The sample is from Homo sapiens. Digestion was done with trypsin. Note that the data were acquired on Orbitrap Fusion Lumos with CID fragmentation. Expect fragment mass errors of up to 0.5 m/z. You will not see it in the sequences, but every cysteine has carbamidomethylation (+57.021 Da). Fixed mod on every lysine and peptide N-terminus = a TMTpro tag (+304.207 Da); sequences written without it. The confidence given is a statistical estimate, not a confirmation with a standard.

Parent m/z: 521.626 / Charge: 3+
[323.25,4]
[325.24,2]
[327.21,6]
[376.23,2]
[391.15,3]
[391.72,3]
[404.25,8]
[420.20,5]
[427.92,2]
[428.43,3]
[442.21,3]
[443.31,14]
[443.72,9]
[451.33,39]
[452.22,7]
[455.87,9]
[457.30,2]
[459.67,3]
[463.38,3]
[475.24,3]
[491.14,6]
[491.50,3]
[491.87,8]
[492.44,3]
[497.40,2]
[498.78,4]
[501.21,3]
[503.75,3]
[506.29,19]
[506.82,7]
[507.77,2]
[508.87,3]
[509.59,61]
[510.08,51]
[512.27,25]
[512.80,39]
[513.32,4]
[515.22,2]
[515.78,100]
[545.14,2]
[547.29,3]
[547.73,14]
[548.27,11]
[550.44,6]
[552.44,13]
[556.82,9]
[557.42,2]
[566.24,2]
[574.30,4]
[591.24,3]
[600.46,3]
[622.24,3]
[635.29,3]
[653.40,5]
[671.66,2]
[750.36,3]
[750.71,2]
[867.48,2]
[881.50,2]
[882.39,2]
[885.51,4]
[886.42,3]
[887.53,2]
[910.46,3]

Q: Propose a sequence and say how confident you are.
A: ASGDFQTTK
Assignment confidence: near certain

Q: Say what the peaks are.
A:
376.23	b1
451.33	y1
452.22	y1 iso1
455.87	b6²⁺ or y5-H2O²⁺
463.38	b2
506.29	b7²⁺
515.78	precursor-H2O³⁺
547.73	b8-H2O²⁺
552.44	y2
556.82	b8²⁺
635.29	b4
653.40	y3
910.46	b6

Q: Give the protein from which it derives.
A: Integrin alpha-V (ITGAV, P06756), residues 352 to 360.

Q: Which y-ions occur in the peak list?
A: y1, y2 and y3.

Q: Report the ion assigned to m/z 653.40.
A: The identity of the m/z 653.40 peak is y3: the last 3 residues (TTK), charge 1+.